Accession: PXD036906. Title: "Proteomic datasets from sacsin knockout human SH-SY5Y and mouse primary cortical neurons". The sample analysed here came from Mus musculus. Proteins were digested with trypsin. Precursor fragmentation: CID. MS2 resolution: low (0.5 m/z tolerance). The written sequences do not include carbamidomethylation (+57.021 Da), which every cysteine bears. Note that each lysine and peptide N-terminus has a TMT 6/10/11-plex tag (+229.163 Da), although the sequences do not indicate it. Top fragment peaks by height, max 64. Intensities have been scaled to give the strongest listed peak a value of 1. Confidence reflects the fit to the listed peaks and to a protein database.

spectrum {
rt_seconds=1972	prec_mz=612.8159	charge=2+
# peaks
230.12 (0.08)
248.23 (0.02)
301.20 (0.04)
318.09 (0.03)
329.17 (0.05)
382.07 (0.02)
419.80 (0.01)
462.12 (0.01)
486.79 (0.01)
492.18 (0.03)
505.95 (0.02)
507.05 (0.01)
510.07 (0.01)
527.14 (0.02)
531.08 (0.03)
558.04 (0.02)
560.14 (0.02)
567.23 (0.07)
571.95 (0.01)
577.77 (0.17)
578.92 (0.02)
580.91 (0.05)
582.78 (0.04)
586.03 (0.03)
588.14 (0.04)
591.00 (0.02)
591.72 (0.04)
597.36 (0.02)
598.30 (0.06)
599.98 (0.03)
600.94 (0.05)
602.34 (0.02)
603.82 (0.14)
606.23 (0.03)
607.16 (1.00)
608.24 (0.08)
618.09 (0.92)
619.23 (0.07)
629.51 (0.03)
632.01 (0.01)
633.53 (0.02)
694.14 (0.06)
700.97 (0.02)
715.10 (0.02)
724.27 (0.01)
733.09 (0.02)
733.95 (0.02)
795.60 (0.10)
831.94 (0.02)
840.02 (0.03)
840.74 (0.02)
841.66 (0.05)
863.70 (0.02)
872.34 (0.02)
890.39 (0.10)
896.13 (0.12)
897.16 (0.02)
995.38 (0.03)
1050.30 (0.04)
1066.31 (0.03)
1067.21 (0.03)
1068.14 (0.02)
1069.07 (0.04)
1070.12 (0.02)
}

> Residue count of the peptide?
8 residues long.

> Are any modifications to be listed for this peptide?
No, nothing to report.

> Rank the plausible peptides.
VYDSPVCR
Chance of being right: 99%

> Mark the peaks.
y4 (531.08); y5 (618.09); y7 (896.13); b1 (329.17); b2 (492.18); b3 (607.16); b4 (694.14); b6 (890.39); b7 (1050.30); y6-18 (715.10); b6-18 (872.34); prec-18^2 (603.82); b3+i (608.24); y5+i (619.23); y7+i (897.16)

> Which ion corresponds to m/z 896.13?
The signal at m/z 896.13 is annotated y7: the last 7 residues (YDSPVCR), charge 1+.

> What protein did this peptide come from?
Phenylalanine--tRNA ligase alpha subunit (Farsa, Q8C0C7), residues 487 to 494.